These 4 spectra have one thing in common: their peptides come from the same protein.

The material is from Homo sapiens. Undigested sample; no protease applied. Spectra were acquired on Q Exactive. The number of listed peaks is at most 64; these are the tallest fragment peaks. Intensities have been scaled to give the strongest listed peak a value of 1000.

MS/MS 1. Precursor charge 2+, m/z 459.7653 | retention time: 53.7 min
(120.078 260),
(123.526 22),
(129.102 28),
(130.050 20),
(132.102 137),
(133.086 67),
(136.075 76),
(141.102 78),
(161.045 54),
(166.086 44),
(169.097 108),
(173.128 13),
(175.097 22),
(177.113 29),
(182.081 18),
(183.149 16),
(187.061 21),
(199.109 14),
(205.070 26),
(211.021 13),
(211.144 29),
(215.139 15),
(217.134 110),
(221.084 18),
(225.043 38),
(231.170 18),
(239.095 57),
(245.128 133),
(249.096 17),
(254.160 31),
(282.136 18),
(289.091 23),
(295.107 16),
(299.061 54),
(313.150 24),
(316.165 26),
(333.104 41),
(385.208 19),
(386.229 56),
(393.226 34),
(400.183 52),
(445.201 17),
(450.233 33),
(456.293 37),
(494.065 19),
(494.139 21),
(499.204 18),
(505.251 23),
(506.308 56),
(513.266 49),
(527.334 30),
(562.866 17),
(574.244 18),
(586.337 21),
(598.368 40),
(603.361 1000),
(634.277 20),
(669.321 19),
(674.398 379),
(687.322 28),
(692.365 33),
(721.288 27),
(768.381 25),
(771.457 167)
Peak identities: 166.086 (y1); 393.226 (y3); 506.308 (y4); 603.361 (y5); 674.398 (y6); 771.457 (y7); 386.229 (y7 2+); 245.128 (b2); 316.165 (b3); 586.337 (y5-NH3); 217.134 (a2); 141.102 (int. PA-CO); 169.097 (int. PA); 183.149 (int. PL-CO); 211.144 (int. PL)
Candidates, best first:
1. FPAPLARF - 0.99

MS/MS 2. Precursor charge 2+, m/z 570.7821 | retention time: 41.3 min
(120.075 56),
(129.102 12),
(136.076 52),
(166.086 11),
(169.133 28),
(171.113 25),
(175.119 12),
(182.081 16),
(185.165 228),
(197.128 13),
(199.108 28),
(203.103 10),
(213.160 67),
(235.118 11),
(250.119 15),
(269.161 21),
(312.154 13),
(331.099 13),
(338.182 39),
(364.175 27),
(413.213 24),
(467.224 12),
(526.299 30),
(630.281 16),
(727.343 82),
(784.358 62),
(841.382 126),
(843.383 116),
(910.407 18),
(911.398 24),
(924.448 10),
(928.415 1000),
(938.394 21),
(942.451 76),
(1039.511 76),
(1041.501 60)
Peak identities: 269.161 (y2); 413.213 (y4); 526.299 (y5); 843.383 (y8); 942.451 (y9); 1039.511 (y10); 199.108 (b2); 338.182 (y3-H2O); 924.448 (y9-H2O); 171.113 (a2)
Candidates, best first:
1. TPVDSDIGSHL - 0.99

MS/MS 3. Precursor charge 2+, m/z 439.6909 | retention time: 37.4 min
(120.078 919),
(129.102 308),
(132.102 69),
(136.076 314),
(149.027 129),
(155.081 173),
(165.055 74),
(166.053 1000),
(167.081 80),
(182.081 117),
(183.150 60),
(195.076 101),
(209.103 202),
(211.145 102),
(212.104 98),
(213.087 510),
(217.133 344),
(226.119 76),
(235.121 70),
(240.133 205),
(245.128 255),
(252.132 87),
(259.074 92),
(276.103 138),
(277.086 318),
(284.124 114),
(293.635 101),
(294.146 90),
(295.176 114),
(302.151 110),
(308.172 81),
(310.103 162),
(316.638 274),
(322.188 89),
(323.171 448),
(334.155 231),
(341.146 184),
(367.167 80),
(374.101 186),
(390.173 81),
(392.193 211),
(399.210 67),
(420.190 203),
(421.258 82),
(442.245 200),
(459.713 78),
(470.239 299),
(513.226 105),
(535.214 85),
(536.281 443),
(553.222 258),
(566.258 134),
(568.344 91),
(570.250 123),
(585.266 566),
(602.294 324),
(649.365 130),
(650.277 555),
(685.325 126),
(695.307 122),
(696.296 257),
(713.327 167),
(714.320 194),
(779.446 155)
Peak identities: 166.053 (y1); 245.128 (b2); 302.151 (b3); 470.239 (b5); 585.266 (b6); 713.327 (b7); 276.103 (y2-H2O); 277.086 (y2-NH3); 513.226 (y5-CH4SO); 570.250 (y6-CH4SO); 695.307 (b7-H2O); 696.296 (b7-NH3); 217.133 (a2); 442.245 (a5); 685.325 (a7); 226.119 (int. GPA); 252.132 (int. PGP); 284.124 (int. PAD); 323.171 (int. PGPA); 341.146 (int. GPAD); 566.258 (int. PGPADQ)
Candidates, best first:
1. FPGPADQM(+15.99) - 0.98

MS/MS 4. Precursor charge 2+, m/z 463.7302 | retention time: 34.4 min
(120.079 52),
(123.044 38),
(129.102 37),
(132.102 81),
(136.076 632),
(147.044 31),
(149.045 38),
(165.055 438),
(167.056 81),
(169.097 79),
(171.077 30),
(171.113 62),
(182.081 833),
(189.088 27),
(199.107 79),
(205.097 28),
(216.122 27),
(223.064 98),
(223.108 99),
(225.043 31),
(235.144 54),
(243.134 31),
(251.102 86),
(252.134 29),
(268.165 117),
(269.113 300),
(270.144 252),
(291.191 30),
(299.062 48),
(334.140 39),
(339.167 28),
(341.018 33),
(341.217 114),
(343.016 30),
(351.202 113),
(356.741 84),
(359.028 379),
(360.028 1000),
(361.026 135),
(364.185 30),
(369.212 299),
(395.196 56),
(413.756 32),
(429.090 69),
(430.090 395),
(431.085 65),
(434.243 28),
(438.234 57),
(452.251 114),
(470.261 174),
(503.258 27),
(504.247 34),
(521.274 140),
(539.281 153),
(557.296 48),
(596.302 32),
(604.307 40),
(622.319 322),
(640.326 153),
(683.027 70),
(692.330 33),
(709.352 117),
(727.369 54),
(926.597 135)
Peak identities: 182.081 (y1); 269.113 (y2); 199.107 (b2); 270.144 (b3); 369.212 (b4); 470.261 (b5); 557.296 (b6); 251.102 (y2-H2O); 252.134 (b3-H2O); 351.202 (b4-H2O); 452.251 (b5-H2O); 539.281 (b6-H2O); 640.326 (b7-H2O); 171.113 (a2); 341.217 (a4); 169.097 (int. PA); 171.077 (int. TS-H2O); 189.088 (int. TS); 268.165 (int. PAV); 136.076 (immonium Y)
Candidates, best first:
1. TPAVTSTSY - 0.99

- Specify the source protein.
  Centrosome-associated protein ALMS1 (ALMS1, Q8TCU4).